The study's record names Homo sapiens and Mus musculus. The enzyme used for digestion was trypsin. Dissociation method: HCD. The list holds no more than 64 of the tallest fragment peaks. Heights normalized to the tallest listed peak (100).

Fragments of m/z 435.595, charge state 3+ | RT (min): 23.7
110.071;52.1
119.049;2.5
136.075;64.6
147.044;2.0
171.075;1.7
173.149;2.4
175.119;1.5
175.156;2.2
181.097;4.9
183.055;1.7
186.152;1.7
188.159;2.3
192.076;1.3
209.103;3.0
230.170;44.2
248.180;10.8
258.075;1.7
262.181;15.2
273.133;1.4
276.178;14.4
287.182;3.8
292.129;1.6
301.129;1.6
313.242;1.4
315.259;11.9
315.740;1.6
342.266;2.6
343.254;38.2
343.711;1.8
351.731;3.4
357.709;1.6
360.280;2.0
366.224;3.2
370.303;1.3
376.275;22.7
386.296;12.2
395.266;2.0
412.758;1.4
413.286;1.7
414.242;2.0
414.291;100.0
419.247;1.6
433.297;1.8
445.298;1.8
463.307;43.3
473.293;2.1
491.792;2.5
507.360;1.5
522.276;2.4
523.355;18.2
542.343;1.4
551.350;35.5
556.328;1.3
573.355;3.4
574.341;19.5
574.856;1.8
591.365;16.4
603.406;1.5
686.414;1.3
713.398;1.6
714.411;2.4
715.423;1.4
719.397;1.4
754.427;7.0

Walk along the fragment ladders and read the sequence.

The precursor m/z of 435.595 at charge 3+ translates to a neutral mass of 1303.763 Da.

The y ladder begins at 19.018 (water plus a proton) and is read from the C-terminus:
y1 376.275: +357.257 = K(+229.16)
y2 463.307: +87.032 = S
y3 591.365: +128.058 = Q
y4 754.427: +163.062 = Y
End of the y ladder to MH+: 550.34 = residues left unassigned

The b ions, taken from the N-terminus, build up from a proton (1.007):
b1 343.254: +342.247 = L/I with the terminal +229.16
b2 414.291: +71.037 = A
b3 551.350: +137.059 = H
b4 714.411: +163.061 = Y
Delta mass, final b ion to full peptide (MH+ minus water): 572.35 = residues left unassigned

The peptide comes out as (tmt)-LAHYQSK(tmt), calculated mass 1303.765 Da. The steps do not tell L from I, so the letters chosen there are not shown by the ladders.

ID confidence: secure
Labelled peaks: 110.071 = imm H, 136.075 = imm Y, 209.103 = internal AH, 230.170 = whole tag, 273.133 = internal HY-28, 276.178 = b3^2+, 287.182 = y3-18^2+, 292.129 = internal YQ, 301.129 = internal HY, 315.259 = a1, 343.254 = b1, 357.709 = b4^2+, 376.275 = y1, 386.296 = a2, 414.291 = b2, 445.298 = y2-18, 463.307 = y2, 523.355 = a3, 551.350 = b3, 573.355 = y3-18, 574.341 = y3-17, 591.365 = y3, 686.414 = a4, 714.411 = b4, 754.427 = y4